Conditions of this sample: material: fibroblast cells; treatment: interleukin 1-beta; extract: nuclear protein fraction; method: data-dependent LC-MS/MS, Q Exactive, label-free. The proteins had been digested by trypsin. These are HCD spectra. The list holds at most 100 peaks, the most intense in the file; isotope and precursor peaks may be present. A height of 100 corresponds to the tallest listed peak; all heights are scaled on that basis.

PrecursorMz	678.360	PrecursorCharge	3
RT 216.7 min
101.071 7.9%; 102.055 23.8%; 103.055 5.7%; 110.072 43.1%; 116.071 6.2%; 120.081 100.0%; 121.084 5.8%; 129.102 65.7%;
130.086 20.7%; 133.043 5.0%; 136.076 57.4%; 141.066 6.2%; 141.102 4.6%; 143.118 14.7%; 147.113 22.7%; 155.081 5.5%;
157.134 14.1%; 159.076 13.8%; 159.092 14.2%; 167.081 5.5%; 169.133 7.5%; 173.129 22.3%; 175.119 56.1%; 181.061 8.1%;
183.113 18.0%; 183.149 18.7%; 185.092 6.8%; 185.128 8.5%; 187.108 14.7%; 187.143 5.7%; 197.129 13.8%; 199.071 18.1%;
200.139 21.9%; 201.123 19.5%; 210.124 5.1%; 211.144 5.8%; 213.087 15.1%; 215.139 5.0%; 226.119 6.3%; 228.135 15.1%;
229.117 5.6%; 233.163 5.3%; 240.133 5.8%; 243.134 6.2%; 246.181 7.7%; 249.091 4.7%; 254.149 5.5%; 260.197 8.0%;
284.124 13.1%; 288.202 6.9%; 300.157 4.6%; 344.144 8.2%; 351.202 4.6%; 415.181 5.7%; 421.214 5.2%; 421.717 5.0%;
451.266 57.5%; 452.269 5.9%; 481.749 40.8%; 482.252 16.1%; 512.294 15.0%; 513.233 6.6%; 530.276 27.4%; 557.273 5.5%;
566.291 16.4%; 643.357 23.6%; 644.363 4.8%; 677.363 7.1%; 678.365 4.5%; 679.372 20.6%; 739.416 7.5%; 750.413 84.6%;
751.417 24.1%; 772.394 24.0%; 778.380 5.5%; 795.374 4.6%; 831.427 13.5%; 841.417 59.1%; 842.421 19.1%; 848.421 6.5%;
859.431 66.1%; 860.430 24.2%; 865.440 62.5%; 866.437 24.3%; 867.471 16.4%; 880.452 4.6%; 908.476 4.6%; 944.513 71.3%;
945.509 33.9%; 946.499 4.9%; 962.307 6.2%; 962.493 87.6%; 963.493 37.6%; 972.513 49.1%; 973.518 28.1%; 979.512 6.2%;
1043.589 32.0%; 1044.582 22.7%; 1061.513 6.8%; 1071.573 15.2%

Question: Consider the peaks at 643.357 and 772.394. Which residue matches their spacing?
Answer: Observed difference: 129.037. Matching residue: glutamate (E). Residue mass: 129.043.

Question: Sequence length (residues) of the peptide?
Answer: Length: 17 residues.

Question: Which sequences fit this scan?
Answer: RFPELESLVPN(deam)ALDYIR
ID confidence: confident
Lower-ranked matches: none in contention

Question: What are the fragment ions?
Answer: 102.06 immonium E | 120.08 immonium F | 121.08 immonium F 13C | 136.08 immonium Y | 157.13 AL-CO internal | 169.13 VP-CO internal | 173.13 SL-CO internal | 175.12 y_1 | 183.11 SL-H2O internal | 185.09 PN(deam)-CO internal | 185.13 AL internal | 197.13 VP internal | 201.12 SL internal | 213.09 PN(deam) internal | 215.14 EL-CO internal | 229.12 LD internal | 243.13 EL internal | 284.12 PN(deam)A internal | 288.20 y_2 | 300.16 N(deam)AL internal | 415.18 N(deam)ALD internal | 421.21 b_7-H2O++ | 421.72 b_7-H2O++ 13C | 451.27 y_3 | 452.27 y_3 13C | 481.75 y_8++ | 482.25 y_8++ 13C | 530.28 b_4 | 566.29 y_4 | 643.36 b_5 | 644.36 b_5 13C | 678.37 precursor+++ | 750.41 y_6 | 751.42 y_6 13C | 772.39 b_6 | 841.42 b_7-H2O | 842.42 b_7-H2O 13C | 848.42 y_7-NH3 | 859.43 b_7 | 860.43 b_7 13C | 865.44 y_7 | 866.44 y_7 13C | 944.51 a_8 | 945.51 a_8 13C | 962.49 y_8 | 963.49 y_8 13C | 972.51 b_8 | 973.52 b_8 13C | 1043.59 a_9 | 1071.57 b_9

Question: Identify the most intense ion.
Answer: The annotation at m/z 120.081 is immonium F, which stands for the immonium ion of phenylalanine.

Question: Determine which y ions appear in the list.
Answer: y1, y2, y3, y4, y6, y7 and y8.